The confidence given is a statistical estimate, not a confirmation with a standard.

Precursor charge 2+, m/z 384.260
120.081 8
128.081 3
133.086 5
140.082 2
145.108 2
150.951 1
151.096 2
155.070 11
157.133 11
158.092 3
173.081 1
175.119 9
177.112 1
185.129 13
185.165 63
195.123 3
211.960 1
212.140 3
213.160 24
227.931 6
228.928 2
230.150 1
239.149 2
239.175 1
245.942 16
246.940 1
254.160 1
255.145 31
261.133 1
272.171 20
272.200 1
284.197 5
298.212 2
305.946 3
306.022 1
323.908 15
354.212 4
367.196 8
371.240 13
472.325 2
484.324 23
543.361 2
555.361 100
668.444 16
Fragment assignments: 175.119 -> y1 +R, 272.171 -> y2 +P, 371.240 -> y3 +V, 484.324 -> y4 +I, 555.361 -> y5 +A, 668.444 -> y6 +L, 213.160 -> b2 +VL, 284.197 -> b3 +A, 158.092 -> y1-NH3, 254.160 -> y2-H2O, 255.145 -> y2-NH3, 354.212 -> y3-NH3, 185.165 -> a2, 157.133 -> int LA-CO, 185.129 -> int LA, 298.212 -> int LAI
Ranked matches: {"VLAIVPR": "99%"}
Theoretical neutral mass: 766.5065 Da | Share of listed intensity explained: 76% | Backbone bonds with an ion: 6 of 6 | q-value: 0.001 | Protein match: RNA helicase (PTSG_10952, F2US99) | Protein positions: 1916-1922 | Measured neutral mass: 766.505 Da

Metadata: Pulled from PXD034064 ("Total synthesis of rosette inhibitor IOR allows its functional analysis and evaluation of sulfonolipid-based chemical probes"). The proteins underwent trypsin digestion.